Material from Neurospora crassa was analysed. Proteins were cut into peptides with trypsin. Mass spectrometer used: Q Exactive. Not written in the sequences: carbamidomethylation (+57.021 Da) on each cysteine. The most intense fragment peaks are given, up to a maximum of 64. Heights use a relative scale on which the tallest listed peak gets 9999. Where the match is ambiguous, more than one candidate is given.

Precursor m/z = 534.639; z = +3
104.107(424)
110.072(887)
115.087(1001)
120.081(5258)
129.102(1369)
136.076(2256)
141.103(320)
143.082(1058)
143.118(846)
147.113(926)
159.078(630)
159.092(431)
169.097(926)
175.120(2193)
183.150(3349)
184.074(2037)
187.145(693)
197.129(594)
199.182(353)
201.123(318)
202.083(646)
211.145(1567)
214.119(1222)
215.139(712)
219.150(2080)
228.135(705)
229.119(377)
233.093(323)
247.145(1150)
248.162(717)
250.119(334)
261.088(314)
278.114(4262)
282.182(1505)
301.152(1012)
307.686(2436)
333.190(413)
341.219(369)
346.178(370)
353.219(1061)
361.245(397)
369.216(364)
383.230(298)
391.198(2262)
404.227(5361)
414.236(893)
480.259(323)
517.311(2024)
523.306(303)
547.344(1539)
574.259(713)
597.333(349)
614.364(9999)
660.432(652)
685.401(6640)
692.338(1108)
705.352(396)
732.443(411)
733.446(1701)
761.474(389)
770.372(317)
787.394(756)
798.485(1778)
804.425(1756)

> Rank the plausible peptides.
YNIISNVIAPIAASR (99%)

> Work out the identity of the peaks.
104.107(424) [?]
110.072(887) [?]
115.087(1001) [int. AA-CO]
120.081(5258) [?]
129.102(1369) [?]
136.076(2256) [Imm-Y]
141.103(320) [int. AP-CO]
143.082(1058) [int. AA]
143.118(846) [?]
147.113(926) [?]
159.078(630) [int. AS]
159.092(431) [?]
169.097(926) [int. AP]
175.120(2193) [y1]
183.150(3349) [int. PI-CO]
184.074(2037) [int. SN-H2O]
187.145(693) [?]
197.129(594) [?]
199.182(353) [?]
201.123(318) [int. IS]
202.083(646) [int. SN]
211.145(1567) [int. PI]
214.119(1222) [int. NV]
215.139(712) [?]
219.150(2080) [?]
228.135(705) [int. NI]
229.119(377) [?]
233.093(323) [?]
247.145(1150) [?]
248.162(717) [?]
250.119(334) [a2]
261.088(314) [b2-NH3]
278.114(4262) [b2]
282.182(1505) [int. IAP]
301.152(1012) [int. SNV]
307.686(2436) [y6 2+]
333.190(413) [y3]
341.219(369) [int. NII]
346.178(370) [?]
353.219(1061) [int. APIA]
361.245(397) [?]
369.216(364) [?]
383.230(298) [?]
391.198(2262) [b3]
404.227(5361) [y4]
414.236(893) [int. ISNV]
480.259(323) [?]
517.311(2024) [y5]
523.306(303) [?]
547.344(1539) [?]
574.259(713) [?]
597.333(349) [y6-NH3]
614.364(9999) [y6]
660.432(652) [?]
685.401(6640) [y7]
692.338(1108) [?]
705.352(396) [b6]
732.443(411) [?]
733.446(1701) [?]
761.474(389) [?]
770.372(317) [?]
787.394(756) [b7-NH3]
798.485(1778) [y8]
804.425(1756) [b7]

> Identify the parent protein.
Peroxisomal hydratase-dehydrogenase-epimerase (fox-2, Q01373), residues 185 to 199.